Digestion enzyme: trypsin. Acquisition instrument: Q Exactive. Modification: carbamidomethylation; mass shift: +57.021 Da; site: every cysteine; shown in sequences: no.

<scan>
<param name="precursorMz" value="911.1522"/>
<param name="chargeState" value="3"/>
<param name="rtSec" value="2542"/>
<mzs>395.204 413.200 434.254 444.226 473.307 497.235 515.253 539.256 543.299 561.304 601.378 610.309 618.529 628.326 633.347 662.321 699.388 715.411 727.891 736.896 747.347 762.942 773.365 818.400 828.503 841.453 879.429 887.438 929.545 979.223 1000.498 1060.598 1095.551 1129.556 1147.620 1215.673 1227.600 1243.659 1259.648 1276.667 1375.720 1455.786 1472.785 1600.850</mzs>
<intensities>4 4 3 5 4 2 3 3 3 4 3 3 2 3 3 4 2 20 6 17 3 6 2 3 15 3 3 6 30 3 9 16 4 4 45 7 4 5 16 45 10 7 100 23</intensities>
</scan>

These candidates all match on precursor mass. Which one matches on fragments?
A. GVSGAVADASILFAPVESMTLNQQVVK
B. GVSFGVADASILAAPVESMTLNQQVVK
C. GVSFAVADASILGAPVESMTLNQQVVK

Option C.

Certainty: very high
Peak assignments: 473.307 y4 | 601.378 y5 | 715.411 y6 | 828.503 y7 | 929.545 y8 | 1060.598 y9 | 1147.620 y10 | 1276.667 y11 | 1375.720 y12 | 1472.785 y13 | 736.896 y13²⁺ | 1600.850 y15 | 561.304 b6 | 818.400 b9 | 1259.648 b14 | 1455.786 b16 | 727.891 y13-H2O²⁺ | 444.226 b5-H2O | 543.299 b6-H2O | 887.438 b10-H2O | 1000.498 b11-H2O